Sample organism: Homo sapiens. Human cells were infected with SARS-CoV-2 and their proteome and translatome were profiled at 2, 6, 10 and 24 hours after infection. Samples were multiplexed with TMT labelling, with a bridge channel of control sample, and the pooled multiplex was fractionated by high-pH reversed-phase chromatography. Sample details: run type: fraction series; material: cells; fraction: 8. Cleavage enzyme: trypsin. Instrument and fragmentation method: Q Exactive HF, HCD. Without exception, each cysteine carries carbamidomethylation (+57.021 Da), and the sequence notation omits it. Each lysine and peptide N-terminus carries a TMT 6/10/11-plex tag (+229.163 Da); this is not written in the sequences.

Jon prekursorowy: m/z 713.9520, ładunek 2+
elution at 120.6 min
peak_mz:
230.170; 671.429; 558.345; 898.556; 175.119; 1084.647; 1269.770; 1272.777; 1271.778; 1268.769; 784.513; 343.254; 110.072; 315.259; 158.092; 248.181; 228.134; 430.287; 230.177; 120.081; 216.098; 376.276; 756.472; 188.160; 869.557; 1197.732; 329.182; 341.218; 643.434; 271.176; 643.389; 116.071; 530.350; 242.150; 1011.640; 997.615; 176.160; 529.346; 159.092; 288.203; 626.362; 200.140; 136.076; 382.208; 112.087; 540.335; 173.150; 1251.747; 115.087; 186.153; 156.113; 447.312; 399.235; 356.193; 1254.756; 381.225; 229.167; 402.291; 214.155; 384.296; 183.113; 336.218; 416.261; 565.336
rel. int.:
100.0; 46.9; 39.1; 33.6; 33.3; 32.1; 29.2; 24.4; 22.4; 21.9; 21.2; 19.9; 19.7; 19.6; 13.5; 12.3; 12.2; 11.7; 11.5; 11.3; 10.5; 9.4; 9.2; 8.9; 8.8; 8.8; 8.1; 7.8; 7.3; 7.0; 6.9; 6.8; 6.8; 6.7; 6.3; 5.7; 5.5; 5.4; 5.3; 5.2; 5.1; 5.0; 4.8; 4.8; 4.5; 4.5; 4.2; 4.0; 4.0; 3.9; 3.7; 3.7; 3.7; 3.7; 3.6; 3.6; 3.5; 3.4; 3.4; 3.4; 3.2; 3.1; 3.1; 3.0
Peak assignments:
175.119 → y1 +R
288.203 → y2 +L
416.261 → y3 +Q
529.346 → y4 +L
643.389 → y5 +N
756.472 → y6 +L
869.557 → y7 +L
997.615 → y8 +Q
1084.647 → y9 +S
343.254 → b1 +L
430.287 → b2 +S
558.345 → b3 +Q
671.429 → b4 +L
784.513 → b5 +L
898.556 → b6 +N
1011.640 → b7 +L
158.092 → y1-NH3
271.176 → y2-NH3
399.235 → y3-NH3
626.362 → y5-NH3
540.335 → b3-H2O
315.259 → a1
402.291 → a2
530.350 → a3
643.434 → a4
200.140 → internal-LN-CO
214.155 → internal-QL-CO
216.098 → internal-SQ
228.134 → internal-LN
242.150 → internal-QL
329.182 → internal-SQL
341.218 → internal-LLN
356.193 → internal-NLQ
112.087 → imm. R-NH3
230.170 → tag ion
Best hit: LSQLLNLQLR
Assignment confidence: 0.99
Competing matches: n/a
Precursor error: +1.7 ppm | Matched intensity: 67% | Backbone bonds with an ion: 9 of 9 | Taxon: Homo sapiens | Stretches of unproven order: none